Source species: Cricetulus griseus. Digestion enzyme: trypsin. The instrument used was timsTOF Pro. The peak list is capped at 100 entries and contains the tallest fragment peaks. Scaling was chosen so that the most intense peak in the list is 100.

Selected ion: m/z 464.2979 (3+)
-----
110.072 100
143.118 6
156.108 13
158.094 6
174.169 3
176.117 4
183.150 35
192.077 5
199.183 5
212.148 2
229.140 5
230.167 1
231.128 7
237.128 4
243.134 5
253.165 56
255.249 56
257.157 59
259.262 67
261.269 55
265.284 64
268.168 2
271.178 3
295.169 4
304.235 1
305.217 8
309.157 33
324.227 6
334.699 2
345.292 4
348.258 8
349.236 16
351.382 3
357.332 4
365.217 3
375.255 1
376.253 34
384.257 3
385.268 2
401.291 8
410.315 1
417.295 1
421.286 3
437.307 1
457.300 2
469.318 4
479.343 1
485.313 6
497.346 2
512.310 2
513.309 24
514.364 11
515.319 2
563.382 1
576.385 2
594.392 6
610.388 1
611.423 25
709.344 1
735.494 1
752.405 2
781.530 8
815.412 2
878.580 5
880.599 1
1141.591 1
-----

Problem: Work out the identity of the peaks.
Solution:
m/z 110.072: Imm-H
m/z 158.094: y1-NH3
m/z 257.157: b2++
m/z 271.178: y2-NH3
m/z 324.227: internal-LPI
m/z 348.258: a1
m/z 365.217: internal-PGLP
m/z 376.253: b1
m/z 384.257: y3-NH3
m/z 401.291: y3
m/z 485.313: a2
m/z 497.346: y4-NH3
m/z 513.309: b2
m/z 514.364: y4
m/z 594.392: y5-NH3
m/z 611.423: y5
m/z 781.530: y7
m/z 878.580: y8

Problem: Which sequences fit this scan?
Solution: (tmtpro)-AHPGLPILIR, 0.99

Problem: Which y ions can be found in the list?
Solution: y3, y4, y5, y7 and y8.